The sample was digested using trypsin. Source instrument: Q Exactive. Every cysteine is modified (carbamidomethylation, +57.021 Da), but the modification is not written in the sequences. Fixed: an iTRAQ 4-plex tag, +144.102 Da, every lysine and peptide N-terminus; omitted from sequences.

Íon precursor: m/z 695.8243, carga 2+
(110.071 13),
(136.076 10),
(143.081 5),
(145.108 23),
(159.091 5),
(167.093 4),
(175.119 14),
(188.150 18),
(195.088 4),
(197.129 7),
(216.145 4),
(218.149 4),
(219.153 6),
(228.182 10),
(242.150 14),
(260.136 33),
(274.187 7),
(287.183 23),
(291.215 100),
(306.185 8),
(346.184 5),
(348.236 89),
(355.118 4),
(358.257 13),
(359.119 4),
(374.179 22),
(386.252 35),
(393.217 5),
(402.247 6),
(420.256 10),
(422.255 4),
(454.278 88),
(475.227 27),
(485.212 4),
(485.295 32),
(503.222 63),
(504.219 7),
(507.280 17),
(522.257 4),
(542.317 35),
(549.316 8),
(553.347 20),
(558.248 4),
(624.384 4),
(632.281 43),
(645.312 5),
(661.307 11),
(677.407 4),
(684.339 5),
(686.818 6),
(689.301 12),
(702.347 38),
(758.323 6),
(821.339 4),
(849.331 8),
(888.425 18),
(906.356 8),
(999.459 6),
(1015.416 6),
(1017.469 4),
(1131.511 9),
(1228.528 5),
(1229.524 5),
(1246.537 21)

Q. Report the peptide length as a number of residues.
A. It contains 9 residues.

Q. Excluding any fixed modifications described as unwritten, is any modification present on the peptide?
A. Nope.

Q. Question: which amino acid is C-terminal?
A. Lysine [K].

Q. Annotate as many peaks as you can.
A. 110.071 -> imm(H) | 145.108 -> cleaved tag | 159.091 -> imm(W) | 167.093 -> internal GH-CO | 195.088 -> internal GH | 260.136 -> b1 | 274.187 -> y1-NH3 | 291.215 -> y1 | 346.184 -> a2 | 348.236 -> y2 | 355.118 -> internal CGH | 374.179 -> b2 | 475.227 -> a3 | 485.212 -> b3-H2O | 485.295 -> y3 | 503.222 -> b3 | 542.317 -> y4 | 661.307 -> a4 | 686.818 -> prec-H2O 2+ | 689.301 -> b4 | 702.347 -> y5 | 821.339 -> a5 | 849.331 -> b5 | 888.425 -> y6 | 906.356 -> b6 | 999.459 -> y7-H2O | 1017.469 -> y7 | 1131.511 -> y8

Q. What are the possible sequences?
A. DNEWCGHGK
Chance of being right: 0.99
Other candidates: nothing close

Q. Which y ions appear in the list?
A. y1, y2, y3, y4, y5, y6, y7 and y8.

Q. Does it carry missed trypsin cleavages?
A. No site was missed.